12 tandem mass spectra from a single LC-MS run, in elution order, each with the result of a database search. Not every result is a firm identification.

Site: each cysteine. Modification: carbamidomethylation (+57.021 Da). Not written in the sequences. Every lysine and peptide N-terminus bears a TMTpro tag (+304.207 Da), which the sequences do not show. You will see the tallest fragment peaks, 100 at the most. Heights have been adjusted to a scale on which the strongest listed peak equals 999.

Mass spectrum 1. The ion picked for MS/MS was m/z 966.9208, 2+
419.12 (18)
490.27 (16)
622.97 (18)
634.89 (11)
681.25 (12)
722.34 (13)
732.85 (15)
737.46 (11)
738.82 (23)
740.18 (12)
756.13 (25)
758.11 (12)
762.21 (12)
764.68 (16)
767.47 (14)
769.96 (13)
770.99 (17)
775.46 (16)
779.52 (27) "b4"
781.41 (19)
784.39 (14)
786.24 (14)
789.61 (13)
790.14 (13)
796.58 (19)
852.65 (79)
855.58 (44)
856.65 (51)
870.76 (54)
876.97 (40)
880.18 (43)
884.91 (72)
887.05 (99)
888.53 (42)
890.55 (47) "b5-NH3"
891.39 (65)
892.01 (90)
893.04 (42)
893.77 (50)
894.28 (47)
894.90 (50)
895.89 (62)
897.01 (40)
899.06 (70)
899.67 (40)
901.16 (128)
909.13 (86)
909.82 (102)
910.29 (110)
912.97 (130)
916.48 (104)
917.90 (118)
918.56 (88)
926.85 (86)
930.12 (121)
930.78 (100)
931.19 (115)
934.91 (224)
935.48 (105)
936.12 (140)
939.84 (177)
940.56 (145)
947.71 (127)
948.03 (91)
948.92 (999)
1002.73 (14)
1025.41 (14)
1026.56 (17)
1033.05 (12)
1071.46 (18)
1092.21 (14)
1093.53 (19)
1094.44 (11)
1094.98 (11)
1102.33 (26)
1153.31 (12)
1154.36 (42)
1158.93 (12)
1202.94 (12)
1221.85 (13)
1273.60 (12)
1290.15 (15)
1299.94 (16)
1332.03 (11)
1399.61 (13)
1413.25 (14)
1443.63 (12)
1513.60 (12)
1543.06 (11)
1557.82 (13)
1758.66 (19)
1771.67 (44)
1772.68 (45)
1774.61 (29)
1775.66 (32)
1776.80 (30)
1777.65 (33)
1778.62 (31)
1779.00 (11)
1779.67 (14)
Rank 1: NACEQGECGSCTVR with an M+1 precursor [0.45] / anything else [0.55]

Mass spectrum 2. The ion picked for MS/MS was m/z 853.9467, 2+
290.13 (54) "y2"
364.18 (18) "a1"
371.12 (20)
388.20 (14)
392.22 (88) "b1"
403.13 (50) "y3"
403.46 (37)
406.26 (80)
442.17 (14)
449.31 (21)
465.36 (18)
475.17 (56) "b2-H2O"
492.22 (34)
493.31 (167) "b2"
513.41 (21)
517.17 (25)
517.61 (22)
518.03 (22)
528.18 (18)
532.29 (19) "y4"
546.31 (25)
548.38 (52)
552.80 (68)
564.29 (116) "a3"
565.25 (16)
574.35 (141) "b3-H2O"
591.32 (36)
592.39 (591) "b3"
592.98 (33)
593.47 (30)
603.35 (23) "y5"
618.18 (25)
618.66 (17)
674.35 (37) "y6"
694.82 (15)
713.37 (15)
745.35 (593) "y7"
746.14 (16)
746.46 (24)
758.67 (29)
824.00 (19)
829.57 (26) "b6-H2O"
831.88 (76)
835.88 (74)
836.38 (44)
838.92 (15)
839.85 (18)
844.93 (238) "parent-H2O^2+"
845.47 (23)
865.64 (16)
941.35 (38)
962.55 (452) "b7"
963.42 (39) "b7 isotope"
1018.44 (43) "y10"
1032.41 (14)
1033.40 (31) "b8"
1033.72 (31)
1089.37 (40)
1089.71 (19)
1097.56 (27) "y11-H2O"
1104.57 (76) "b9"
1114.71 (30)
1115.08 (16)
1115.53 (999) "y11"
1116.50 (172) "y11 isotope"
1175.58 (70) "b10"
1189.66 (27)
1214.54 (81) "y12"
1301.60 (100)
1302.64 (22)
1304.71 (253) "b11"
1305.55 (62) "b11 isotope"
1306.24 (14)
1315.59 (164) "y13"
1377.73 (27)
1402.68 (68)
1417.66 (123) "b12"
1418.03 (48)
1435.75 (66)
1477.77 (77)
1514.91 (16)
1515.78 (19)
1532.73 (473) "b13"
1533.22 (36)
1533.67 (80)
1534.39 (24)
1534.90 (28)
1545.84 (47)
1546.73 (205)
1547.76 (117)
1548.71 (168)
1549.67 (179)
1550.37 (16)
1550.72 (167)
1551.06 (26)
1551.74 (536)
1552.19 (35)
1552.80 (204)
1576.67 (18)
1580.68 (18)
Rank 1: STVPSADAAAELN(deam)R [0.99]
Precursor mass error: -1.1 ppm
Matched intensity: 59%
Bond coverage: 11 of 13
Protein match: Uncharacterized protein (KY5_6405c, A0A291QIZ3)
Protein positions: 106-119

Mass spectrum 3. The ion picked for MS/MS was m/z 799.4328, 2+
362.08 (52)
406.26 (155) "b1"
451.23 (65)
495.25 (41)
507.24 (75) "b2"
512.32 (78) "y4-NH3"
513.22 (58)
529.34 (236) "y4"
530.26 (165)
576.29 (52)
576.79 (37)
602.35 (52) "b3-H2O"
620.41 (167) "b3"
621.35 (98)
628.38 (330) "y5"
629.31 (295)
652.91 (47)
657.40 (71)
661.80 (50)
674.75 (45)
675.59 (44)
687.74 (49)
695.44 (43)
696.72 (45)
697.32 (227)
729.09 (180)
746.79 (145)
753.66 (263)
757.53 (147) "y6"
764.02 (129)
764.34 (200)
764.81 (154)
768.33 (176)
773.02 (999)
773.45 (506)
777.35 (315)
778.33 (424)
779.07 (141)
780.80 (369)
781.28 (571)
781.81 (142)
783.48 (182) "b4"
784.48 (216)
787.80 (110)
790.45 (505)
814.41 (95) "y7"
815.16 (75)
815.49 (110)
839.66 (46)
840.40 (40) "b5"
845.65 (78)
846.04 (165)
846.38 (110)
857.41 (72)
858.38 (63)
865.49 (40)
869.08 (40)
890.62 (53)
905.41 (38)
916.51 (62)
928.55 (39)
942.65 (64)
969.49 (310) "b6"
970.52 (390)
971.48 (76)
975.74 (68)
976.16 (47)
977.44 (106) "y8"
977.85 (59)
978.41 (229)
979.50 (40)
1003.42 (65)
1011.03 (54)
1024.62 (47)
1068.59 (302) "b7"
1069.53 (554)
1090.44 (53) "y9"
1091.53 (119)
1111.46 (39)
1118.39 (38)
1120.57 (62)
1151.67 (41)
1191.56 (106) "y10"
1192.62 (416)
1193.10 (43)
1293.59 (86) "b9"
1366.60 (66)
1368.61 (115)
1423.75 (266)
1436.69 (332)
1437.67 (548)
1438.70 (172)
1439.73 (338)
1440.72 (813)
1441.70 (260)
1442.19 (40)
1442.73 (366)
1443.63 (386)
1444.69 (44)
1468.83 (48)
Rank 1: TTLYGEVPQER with an M+1 precursor [0.90]
Matched intensity: 15%
Bond coverage: 8 of 10
Protein match: FO synthase (KY5_3501c, A0A291Q9Z5)
Protein positions: 839-849

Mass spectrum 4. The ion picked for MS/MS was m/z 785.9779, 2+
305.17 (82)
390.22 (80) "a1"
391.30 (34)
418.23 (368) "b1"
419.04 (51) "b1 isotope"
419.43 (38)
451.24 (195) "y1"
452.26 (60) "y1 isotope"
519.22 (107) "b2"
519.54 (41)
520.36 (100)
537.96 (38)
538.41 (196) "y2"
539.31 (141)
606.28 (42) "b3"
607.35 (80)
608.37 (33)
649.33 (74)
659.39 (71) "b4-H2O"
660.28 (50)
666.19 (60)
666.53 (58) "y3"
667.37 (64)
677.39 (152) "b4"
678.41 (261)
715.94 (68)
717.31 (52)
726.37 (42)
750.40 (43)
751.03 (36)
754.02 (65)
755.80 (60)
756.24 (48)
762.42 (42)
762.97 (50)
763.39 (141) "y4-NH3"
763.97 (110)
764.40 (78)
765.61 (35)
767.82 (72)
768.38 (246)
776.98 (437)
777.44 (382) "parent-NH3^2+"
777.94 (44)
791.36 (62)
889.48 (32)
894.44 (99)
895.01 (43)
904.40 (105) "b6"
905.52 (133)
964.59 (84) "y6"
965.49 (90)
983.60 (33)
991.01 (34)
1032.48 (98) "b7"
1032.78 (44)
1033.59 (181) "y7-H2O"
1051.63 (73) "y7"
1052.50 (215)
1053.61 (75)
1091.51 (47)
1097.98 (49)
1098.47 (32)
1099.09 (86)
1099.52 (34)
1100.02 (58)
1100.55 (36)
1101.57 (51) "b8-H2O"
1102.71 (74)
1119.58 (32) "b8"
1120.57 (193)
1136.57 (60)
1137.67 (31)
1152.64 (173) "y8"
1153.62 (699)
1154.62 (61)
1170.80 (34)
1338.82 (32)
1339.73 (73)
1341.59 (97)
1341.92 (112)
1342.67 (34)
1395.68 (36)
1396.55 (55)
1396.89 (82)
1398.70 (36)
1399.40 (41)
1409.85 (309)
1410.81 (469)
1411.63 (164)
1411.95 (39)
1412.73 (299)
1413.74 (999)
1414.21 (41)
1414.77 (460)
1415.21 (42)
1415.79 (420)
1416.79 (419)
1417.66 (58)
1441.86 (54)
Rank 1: ITSALNQSK with an M+1 precursor [0.95]
Matched intensity: 22%
Bond coverage: 7 of 8
Protein match: Protein RecA (recA, A0ABY3WGF8)
Protein positions: 178-186

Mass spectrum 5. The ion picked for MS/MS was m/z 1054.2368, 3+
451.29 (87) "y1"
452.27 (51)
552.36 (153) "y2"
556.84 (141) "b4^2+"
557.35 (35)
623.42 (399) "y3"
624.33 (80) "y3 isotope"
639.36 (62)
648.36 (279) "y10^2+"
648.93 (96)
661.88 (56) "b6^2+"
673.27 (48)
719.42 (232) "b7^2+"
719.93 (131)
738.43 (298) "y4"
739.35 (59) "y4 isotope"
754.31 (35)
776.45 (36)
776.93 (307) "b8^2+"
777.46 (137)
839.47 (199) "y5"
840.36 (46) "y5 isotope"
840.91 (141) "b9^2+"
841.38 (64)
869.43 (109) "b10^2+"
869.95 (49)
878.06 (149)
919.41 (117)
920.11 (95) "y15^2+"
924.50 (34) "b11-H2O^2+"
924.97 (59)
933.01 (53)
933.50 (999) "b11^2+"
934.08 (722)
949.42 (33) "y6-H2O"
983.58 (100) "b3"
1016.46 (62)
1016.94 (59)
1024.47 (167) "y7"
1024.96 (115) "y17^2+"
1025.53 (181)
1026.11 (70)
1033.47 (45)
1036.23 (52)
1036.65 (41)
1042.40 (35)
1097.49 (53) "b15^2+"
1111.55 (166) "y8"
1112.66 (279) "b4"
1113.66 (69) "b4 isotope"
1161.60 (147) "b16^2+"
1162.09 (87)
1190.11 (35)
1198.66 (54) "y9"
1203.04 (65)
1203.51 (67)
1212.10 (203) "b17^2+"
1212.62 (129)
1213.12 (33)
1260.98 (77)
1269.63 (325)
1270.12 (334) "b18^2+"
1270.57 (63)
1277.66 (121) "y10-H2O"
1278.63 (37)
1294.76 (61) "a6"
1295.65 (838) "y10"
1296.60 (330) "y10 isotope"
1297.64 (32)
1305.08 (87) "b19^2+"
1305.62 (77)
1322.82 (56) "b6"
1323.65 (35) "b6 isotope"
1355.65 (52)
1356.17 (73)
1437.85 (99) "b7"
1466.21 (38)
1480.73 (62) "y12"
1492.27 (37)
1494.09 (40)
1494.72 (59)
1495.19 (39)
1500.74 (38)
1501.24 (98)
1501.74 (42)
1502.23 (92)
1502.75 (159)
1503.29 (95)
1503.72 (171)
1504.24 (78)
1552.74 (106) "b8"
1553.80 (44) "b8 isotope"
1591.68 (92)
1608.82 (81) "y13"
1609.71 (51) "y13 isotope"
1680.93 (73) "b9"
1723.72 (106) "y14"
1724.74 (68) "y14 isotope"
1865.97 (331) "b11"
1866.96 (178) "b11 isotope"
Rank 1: FKVEPLDDQGQPSSGQTN(deam)ATK [0.98]
Precursor mass error: +0.5 ppm
Matched intensity: 64%
Bond coverage: 17 of 20
Protein match: Branched-chain amino acid ABC transporter, amino acid-binding protein (KY5_1964, A0A291Q5U5)
Protein positions: 82-102

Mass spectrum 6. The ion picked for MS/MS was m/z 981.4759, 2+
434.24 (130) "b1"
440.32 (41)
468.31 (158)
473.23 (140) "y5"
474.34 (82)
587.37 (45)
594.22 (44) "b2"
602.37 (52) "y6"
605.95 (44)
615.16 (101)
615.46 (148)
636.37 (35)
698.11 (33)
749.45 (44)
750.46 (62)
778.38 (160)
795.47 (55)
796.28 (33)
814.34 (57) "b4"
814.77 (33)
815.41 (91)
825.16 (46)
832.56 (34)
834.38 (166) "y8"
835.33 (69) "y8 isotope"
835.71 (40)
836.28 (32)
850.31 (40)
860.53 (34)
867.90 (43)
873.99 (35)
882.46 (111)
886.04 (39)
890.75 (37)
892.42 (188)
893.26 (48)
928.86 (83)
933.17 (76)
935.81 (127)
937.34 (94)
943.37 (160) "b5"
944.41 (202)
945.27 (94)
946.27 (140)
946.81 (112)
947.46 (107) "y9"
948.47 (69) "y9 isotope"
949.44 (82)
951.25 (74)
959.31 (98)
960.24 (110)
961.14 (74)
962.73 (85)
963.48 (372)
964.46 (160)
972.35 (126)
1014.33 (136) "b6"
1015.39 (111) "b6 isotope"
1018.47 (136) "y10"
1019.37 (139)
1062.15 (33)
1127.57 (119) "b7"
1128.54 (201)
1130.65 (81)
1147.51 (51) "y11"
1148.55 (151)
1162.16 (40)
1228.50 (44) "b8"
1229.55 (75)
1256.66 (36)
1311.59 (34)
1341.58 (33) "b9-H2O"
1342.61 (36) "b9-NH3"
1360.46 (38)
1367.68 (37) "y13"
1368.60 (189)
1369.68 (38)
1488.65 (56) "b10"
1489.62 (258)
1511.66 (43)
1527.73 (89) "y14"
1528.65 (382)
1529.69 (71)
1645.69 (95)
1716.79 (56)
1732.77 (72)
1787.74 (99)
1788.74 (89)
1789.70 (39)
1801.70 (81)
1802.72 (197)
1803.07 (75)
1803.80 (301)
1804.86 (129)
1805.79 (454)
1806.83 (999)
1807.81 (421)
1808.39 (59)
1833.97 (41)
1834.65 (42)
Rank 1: ECGYEALTMEGVAAR with an M+1 precursor [0.90]
Matched intensity: 17%
Bond coverage: 9 of 14
Protein match: Transcriptional regulator, TetR family (KY5_7022, A0A291QJP5)
Protein positions: 28-42

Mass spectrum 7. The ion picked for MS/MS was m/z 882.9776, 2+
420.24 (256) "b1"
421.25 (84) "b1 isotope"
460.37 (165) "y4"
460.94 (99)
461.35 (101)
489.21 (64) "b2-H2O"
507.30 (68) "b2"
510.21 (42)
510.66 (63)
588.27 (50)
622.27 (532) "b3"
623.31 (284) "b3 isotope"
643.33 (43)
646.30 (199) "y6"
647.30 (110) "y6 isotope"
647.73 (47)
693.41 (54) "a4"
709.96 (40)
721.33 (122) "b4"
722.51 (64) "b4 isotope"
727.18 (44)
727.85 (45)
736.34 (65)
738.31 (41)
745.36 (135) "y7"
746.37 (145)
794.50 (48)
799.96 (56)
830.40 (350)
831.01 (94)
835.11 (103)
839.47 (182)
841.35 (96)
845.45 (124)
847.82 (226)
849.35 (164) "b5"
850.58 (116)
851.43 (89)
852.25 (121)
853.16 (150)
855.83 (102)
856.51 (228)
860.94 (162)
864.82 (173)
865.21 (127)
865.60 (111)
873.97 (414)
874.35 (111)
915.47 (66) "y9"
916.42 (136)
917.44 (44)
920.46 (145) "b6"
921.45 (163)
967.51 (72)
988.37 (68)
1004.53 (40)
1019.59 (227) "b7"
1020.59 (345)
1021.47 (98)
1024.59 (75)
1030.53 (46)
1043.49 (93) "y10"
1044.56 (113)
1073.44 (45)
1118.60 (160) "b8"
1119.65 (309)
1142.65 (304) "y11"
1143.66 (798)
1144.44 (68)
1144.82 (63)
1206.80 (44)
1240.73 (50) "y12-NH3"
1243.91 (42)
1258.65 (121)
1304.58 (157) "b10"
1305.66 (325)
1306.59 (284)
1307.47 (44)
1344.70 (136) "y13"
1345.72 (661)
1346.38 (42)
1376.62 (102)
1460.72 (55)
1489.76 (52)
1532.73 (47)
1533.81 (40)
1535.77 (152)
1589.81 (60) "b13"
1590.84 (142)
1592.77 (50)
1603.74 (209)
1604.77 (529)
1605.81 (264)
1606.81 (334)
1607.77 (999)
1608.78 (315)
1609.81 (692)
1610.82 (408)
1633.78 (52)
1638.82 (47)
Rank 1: DSDVQAVVGEAITR with an M+1 precursor [0.99]
Matched intensity: 23%
Bond coverage: 10 of 13

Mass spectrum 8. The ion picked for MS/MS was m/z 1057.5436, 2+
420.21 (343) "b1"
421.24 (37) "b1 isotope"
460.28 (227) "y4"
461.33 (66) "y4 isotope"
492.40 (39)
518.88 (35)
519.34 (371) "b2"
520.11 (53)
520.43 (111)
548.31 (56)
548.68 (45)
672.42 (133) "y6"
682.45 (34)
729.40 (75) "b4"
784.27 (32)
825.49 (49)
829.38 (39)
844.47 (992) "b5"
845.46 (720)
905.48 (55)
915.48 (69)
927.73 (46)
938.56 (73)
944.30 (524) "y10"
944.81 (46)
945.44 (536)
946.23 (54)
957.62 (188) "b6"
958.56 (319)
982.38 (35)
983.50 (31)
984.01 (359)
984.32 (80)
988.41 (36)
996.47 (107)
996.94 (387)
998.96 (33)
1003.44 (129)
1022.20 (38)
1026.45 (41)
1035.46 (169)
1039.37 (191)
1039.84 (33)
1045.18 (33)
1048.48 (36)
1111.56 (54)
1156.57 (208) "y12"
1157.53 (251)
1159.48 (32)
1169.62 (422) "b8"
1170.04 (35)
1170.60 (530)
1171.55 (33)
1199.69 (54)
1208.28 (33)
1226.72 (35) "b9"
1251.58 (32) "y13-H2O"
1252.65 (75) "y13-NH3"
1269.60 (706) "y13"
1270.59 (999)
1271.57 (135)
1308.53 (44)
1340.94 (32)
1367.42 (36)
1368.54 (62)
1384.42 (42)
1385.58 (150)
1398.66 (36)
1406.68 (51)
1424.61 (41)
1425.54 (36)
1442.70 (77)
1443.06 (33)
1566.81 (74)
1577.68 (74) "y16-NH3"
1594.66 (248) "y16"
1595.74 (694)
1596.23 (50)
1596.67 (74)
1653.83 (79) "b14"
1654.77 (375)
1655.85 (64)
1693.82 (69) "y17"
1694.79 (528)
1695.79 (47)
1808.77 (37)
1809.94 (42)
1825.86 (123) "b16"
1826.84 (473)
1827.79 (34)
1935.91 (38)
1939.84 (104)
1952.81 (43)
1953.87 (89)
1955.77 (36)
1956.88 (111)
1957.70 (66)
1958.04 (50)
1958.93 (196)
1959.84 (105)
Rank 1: DVPLDLPDGGGTPDGDLR with an M+1 precursor [0.99]
Matched intensity: 33%
Bond coverage: 10 of 17
Protein match: Putative ATP/GTP-binding protein (KY5_0870c, A0A291Q2Z8)
Protein positions: 125-142

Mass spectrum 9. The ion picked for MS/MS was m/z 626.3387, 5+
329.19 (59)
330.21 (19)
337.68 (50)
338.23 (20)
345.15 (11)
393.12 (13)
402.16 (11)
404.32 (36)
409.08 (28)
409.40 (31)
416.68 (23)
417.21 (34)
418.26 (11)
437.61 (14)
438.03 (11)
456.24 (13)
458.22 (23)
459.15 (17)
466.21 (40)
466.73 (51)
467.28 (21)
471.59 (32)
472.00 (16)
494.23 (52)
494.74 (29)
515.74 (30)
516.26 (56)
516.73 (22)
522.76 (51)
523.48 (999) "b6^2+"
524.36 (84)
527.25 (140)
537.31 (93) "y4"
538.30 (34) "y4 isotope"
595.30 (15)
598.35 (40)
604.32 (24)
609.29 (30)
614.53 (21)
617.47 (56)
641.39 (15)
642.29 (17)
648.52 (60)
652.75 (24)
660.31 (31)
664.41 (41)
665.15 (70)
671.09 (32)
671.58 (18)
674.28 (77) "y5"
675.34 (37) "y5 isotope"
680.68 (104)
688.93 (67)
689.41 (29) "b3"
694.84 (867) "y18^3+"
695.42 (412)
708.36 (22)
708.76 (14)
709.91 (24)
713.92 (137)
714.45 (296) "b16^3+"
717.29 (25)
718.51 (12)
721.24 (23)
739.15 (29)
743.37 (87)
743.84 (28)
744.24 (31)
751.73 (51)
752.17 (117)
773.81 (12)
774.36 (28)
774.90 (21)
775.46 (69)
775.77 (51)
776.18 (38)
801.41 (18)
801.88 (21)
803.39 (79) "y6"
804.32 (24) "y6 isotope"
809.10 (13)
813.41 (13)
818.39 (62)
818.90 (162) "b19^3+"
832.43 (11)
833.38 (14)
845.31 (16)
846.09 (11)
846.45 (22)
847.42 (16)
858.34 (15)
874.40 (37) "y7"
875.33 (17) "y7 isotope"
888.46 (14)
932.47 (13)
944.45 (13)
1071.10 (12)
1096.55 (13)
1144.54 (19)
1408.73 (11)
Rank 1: RVEQLDPNRLPTSLSELAEHQYAR with an M+1 precursor [0.95]
Matched intensity: 46%
Bond coverage: 7 of 23
Protein match: TIR domain-containing protein (KY5_1256, A0A291Q477)
Protein positions: 111-134

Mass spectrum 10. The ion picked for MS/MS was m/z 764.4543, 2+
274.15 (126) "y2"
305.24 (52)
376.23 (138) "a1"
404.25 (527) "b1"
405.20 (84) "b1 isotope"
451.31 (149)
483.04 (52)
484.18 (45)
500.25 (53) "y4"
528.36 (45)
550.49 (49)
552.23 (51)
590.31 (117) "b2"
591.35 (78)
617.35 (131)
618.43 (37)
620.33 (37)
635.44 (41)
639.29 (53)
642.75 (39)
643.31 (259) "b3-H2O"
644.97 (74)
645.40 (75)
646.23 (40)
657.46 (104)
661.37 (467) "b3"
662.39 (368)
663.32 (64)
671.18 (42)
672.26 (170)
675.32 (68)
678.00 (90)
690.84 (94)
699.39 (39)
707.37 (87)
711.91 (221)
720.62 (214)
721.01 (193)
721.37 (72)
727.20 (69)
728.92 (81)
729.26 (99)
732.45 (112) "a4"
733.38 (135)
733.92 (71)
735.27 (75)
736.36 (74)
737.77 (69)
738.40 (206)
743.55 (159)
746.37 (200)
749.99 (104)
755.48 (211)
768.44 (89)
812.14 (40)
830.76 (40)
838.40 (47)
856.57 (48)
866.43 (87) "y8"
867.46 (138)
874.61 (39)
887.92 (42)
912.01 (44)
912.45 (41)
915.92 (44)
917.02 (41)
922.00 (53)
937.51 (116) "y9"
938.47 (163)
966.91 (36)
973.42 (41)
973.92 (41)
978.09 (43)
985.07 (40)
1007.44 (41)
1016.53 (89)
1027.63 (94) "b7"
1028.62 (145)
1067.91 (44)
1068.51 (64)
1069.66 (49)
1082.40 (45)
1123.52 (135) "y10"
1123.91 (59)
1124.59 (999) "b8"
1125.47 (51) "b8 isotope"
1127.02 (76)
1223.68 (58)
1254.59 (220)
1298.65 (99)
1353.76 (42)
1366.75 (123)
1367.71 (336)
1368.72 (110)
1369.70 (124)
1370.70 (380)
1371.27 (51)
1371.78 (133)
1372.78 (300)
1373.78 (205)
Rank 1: VWAVPGLPEVR with an M+1 precursor [0.90]
Matched intensity: 29%
Bond coverage: 6 of 10
Protein match: Bifunctional F420 biosynthesis protein FbiB (fbiB, A0A291Q8U7)
Protein positions: 8-18

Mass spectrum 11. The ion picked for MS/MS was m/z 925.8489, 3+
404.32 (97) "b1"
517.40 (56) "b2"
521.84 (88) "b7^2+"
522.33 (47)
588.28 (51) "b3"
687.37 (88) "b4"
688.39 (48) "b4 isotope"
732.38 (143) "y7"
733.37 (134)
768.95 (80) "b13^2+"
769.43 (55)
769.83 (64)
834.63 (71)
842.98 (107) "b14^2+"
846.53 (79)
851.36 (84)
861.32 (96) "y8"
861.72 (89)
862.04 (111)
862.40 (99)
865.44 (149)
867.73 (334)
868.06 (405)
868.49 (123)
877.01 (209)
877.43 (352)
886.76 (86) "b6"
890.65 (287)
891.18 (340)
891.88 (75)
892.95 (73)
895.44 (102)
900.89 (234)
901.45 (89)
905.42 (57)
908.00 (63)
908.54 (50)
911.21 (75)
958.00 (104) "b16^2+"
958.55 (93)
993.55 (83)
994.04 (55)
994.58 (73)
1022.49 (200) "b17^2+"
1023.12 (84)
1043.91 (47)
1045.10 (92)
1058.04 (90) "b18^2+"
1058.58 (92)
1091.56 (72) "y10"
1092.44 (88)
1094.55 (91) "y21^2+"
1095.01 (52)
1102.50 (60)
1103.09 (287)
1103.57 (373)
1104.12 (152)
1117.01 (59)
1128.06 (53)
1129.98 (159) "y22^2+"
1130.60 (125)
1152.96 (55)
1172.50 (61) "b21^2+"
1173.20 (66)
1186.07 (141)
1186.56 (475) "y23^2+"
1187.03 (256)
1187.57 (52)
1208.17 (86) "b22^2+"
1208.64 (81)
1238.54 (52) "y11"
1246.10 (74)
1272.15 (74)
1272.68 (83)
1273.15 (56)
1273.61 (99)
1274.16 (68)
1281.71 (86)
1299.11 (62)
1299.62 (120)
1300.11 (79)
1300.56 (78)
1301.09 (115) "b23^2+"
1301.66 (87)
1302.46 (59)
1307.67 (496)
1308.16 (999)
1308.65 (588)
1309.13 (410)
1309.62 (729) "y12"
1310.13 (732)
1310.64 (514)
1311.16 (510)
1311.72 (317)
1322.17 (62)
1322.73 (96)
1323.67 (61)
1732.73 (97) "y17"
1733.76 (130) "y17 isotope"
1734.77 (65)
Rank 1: VLAVAQRPLAAAAFTEEASAAAWR with an M+1 precursor [0.98]
Matched intensity: 22%
Bond coverage: 15 of 23
Protein match: Putative signal peptide protein (KY5_0050, A0A291Q0N1)
Protein positions: 156-179

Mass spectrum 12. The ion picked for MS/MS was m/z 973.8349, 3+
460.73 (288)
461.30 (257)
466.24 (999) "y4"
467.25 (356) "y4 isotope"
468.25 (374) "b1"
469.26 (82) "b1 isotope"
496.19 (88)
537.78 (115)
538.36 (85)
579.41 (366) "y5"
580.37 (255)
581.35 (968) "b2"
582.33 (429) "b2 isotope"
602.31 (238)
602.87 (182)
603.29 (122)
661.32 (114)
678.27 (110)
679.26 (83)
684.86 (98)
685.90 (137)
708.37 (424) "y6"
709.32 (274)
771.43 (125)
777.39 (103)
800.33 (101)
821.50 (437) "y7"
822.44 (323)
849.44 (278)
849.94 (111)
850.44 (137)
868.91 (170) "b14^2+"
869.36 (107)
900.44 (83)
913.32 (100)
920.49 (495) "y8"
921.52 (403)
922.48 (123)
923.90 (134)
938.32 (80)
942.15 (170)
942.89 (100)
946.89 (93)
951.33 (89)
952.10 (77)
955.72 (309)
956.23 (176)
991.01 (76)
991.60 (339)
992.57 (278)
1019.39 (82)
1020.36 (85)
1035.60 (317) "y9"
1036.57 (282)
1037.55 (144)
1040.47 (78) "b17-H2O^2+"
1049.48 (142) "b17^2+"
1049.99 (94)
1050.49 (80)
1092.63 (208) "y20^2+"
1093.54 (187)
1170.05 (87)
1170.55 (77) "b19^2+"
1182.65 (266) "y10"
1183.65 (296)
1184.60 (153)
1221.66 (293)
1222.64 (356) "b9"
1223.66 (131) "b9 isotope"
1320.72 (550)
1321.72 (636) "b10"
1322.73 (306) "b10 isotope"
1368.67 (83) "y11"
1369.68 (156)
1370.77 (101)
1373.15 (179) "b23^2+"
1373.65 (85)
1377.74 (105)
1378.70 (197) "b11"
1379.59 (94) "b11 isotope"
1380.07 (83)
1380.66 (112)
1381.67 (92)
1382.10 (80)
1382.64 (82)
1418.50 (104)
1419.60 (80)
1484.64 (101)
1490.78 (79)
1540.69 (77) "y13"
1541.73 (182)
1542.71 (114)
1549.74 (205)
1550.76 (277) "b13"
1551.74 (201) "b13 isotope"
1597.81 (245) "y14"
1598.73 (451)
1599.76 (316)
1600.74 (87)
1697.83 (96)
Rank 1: YLPGN(deam)AATEVGGDWFDVIELPGHR with an M+1 precursor [0.80] / YLPGNAATEVGGDWFDVIELPGHR with an M+2 precursor [0.05]
Deamidation and a 13C precursor both add about 1 Da.
Protein match: Serine phosphatase RsbU, regulator of sigma subunit (KY5_5192, A0A291QEI0)
Protein positions: 517-540

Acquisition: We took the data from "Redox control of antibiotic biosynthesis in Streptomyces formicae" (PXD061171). The specimen is from Streptomyces formicae. Sample details: material: whole-cell biomass; medium: SFM agar; time: 5 days growth. The proteins had been digested by trypsin. Instrument and fragmentation method: Orbitrap Eclipse, CID. Expect fragment mass errors of up to 0.5 m/z.